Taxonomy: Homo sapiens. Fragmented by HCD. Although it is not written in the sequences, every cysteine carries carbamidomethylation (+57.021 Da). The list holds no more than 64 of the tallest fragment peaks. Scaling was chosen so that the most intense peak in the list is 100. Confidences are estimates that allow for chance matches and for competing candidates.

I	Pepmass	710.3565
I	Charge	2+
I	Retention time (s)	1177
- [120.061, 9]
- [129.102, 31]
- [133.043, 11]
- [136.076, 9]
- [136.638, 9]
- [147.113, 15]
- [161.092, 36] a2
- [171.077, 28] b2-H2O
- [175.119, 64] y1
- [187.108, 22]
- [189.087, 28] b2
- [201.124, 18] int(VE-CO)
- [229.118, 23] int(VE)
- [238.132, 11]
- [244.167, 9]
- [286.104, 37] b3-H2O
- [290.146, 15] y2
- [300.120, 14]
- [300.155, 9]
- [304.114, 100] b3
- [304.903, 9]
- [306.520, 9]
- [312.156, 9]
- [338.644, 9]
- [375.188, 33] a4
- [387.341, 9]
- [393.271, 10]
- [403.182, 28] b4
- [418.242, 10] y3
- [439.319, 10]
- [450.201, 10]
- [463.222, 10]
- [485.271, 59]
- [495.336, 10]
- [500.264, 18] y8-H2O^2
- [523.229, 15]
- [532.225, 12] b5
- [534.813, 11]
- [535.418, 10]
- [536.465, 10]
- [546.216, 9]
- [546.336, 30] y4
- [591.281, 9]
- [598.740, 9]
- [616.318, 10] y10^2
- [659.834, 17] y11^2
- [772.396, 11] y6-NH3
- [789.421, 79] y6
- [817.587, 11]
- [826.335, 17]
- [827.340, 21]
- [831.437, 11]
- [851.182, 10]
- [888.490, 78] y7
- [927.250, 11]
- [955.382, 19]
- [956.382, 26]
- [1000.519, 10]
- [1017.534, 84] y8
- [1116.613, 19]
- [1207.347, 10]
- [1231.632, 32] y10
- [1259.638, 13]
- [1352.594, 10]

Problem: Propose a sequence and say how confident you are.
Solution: TSDVEVNEKKDR
Confidence in the match: high

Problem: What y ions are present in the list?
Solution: y1, y2, y3, y4, y6, y7, y8, y10 and y11.

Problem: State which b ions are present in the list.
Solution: b2, b3, b4 and b5.

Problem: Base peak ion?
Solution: mz=304.114; ion=b3; description=the first 3 residues (TSD), charge 1+

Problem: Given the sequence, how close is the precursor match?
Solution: Theoretical m/z = 710.3573, thus error = -1.2 ppm.